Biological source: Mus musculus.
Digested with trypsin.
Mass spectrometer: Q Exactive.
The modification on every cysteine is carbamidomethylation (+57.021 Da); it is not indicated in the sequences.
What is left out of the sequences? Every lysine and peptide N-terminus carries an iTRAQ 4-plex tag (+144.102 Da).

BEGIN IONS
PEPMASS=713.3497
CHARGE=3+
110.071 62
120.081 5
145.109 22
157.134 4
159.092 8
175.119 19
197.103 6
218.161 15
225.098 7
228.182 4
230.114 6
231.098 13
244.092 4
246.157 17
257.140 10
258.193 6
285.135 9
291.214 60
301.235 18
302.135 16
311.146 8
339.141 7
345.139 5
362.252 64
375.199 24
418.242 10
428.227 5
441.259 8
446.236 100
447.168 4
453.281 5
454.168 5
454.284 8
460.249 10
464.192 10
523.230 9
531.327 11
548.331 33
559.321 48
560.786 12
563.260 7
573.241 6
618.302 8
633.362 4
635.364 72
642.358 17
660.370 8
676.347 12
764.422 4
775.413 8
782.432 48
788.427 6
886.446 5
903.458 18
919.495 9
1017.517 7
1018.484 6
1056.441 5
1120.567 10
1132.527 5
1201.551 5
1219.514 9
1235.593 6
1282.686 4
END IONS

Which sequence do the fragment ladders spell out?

The precursor, m/z 713.3497 with charge state 3+, has neutral mass 2137.027 Da.

Series: y; read from: C-terminus; start: water plus a proton (19.018):
y1 291.214: +272.196 = K(+144.10)
y2 362.252: +71.038 = A
y3 548.331: +186.079 = W
y4 635.364: +87.033 = S
y5 782.432: +147.068 = F
y6 919.495: +137.063 = H
y 1120.567: +201.072 = possibly N + S
y 1235.593: +115.026 = possibly D
Between the last y ion and the whole peptide (MH+): 902.44 = a gap, left open

b series, N-terminal end first, starting from the mass of a proton (1.007):
b1 246.157: +245.150 = T with the terminal +144.10
b2 375.199: +129.042 = E
b3 446.236: +71.037 = A
b4 559.321: +113.085 = L/I
b5 660.370: +101.049 = T
b6 788.427: +128.057 = Q
b7 903.458: +115.031 = D
b8 1018.484: +115.026 = possibly D
b 1132.527: +114.043 = possibly N, or G + G

Given the precursor mass, the b ion at 1132.527 and the y ion at 919.495 break bonds that are 87.02 apart: S

Partial sequence: TEALTQD(115.026 Da)(114.043 Da)SHFSWAK. Mass does not tell L from I, so L stands for either.

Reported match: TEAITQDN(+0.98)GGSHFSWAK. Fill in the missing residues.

N(+0.98) weighs 115.027, for the gap of 115.026.
GG weighs 114.043, for the gap of 114.043.
The peptide's calculated mass is 2137.032 Da.

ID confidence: 0.99
Ions assigned: 291.214 y1, 362.252 y2, 548.331 y3, 635.364 y4, 782.432 y5, 919.495 y6, 460.249 y6²⁺, 1120.567 y9, 560.786 y9²⁺, 1235.593 y10, 618.302 y10²⁺, 246.157 b1, 375.199 b2, 446.236 b3, 559.321 b4, 660.370 b5, 788.427 b6, 903.458 b7, 1018.484 b8, 1132.527 b10, 764.422 y5-H2O, 428.227 b3-H2O, 642.358 b5-H2O, 1201.551 b11-H2O, 218.161 a1, 418.242 a3, 531.327 a4, 197.103 internal SH-CO, 225.098 internal SH, 230.114 internal TQ, 244.092 internal QD, 257.140 internal HF-CO, 285.135 internal HF, 339.141 internal GGSH, 345.139 internal TQD, 110.071 H immonium, 120.081 F immonium, 159.092 W immonium, 145.109 whole tag